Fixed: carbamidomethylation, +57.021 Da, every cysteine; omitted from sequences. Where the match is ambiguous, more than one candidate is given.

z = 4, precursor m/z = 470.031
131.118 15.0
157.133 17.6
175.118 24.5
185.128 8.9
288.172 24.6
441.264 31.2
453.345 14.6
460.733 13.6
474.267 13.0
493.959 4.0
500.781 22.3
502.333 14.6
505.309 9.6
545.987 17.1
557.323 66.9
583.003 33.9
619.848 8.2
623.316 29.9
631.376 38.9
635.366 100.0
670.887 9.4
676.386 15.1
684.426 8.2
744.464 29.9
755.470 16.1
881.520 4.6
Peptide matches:
1) LQGVKINDKHIETILR (high)
Mods: none | Chemical formula: C83H145N25O24 | Theoretical neutral mass: 1876.0894 Da | Matched intensity: 33% | From protein: DNA-directed RNA polymerase subunit beta' (rpoC, Q88QP1) | Protein positions: 1243-1258 | Organism: Pseudomonas putida | Neutral mass: 1876.095 Da
Ion assignments: 175.118 y1; 441.264 y7²⁺; 493.959 y12³⁺; 502.333 y4; 505.309 y8²⁺; 545.987 y14³⁺; 619.848 y10²⁺; 631.376 y5; 676.386 y11²⁺; 744.464 y6; 881.520 y7

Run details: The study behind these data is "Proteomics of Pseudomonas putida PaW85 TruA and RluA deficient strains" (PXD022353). Species: Pseudomonas putida KT2440. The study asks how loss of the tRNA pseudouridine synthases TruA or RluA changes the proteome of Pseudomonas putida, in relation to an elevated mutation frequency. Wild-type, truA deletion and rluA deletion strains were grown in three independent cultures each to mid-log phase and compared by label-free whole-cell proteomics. Sample conditions: strain: PaW85 (KT2440 isogenic); material: whole cells; genotype: rluA deletion; medium: M9 glucose + casamino acids; time: mid-log phase. The proteins were cleaved with trypsin. Acquired on LTQ Orbitrap XL.